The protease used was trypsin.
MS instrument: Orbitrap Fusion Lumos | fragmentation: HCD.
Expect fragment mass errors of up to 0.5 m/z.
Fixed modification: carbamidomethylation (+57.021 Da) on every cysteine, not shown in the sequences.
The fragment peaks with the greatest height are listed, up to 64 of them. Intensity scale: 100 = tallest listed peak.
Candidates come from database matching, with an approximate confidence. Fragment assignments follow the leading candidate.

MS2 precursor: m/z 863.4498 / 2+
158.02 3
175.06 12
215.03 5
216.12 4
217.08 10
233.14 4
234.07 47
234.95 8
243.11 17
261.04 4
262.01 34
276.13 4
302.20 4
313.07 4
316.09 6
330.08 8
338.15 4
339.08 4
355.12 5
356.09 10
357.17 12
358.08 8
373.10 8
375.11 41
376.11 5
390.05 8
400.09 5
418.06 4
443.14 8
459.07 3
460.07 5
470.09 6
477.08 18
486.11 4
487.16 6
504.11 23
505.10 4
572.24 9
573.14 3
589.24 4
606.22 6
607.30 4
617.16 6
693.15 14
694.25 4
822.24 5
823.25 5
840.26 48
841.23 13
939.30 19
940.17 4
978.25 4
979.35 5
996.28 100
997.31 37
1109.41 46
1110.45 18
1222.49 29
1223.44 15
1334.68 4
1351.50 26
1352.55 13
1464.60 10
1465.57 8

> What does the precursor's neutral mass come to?
From (m/z − 1.00728) × 2 we get 1724.885 Da.

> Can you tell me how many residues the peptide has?
Peptide length = 15 residues.

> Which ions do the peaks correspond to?
158.02,y(1)-NH3
175.06,y(1)
234.07,a(2)
262.01,b(2)
276.13,y(2)
357.17,b(3)-H2O
373.10,y(3)-NH3
375.11,b(3)
376.11,b(3)+i
390.05,y(3)
459.07,y(4)-H2O
460.07,y(4)-NH3
470.09,y(8)^2
477.08,y(4)
486.11,b(4)-H2O
487.16,b(4)-NH3
504.11,b(4)
505.10,b(4)+i
589.24,a(5)
606.22,y(5)
617.16,b(5)
693.15,y(6)
694.25,y(6)+i
822.24,y(7)-H2O
823.25,y(7)-NH3
840.26,y(7)
841.23,y(7)+i
939.30,y(8)
940.17,y(8)+i
978.25,y(9)-H2O
979.35,y(9)-NH3
996.28,y(9)
997.31,y(9)+i
1109.41,y(10)
1110.45,y(10)+i
1222.49,y(11)
1223.44,y(11)+i
1351.50,y(12)
1352.55,y(12)+i
1464.60,y(13)
1465.57,y(13)+i

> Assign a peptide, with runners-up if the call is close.
NFLELLGVFSESNTR (99%)

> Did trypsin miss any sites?
It has none.